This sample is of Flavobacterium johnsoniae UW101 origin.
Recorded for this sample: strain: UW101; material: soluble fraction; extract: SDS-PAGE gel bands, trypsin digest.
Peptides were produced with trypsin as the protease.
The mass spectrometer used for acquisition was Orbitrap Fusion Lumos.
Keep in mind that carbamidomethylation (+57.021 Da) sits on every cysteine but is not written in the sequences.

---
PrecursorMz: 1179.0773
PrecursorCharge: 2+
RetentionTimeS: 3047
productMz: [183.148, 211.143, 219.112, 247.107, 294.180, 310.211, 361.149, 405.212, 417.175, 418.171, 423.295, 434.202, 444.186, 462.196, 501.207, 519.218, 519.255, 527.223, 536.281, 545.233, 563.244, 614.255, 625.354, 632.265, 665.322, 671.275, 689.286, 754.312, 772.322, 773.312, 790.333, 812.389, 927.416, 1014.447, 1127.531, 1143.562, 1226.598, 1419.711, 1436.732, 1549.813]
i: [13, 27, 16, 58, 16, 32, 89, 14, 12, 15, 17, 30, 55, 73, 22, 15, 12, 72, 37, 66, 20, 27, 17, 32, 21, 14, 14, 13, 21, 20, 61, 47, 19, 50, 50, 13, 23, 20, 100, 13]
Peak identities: y2 +FK 294.180; y4 +NQ 536.281; y5 +E 665.322; y6 +F 812.389; y7 +D 927.416; y8 +S 1014.447; y9 +L 1127.531; y10 +V 1226.598; y12 +PL 1436.732; y13 +L 1549.813; b2 +(+26)-YG 247.107; b3 +N 361.149; b4 +T 462.196; b5 +T 563.244; y3-NH3 405.212; y4-NH3 519.255; y12-NH3 1419.711; b4-H2O 444.186; b5-H2O 545.233; b6-H2O 632.265; b7-H2O 689.286; b8-H2O 790.333; a2 219.112; a4 434.202; int(LP-CO) 183.148; int(LP) 211.143; int(PLV) 310.211; int(LPLV) 423.295; int(FENQ) 519.218; int(PLVLSD) 625.354
Call: (+26)-YGNTTSGTLPLVLSDFENQFK (0.90)
Modifications: an acetaldehyde adduct on the N-terminus
Matched intensity: 82%
Cleavages seen: 14 of 20
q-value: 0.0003
Protein: Beta-ketoacyl-[acyl-carrier-protein] synthase III (fabH, A5FM89)
Position in protein: 284-304
Measured neutral mass: 2356.140 Da
Residues whose order the peaks leave open: Y1-G2, S6-T8, P10-L11, N18-Q19, F20-K21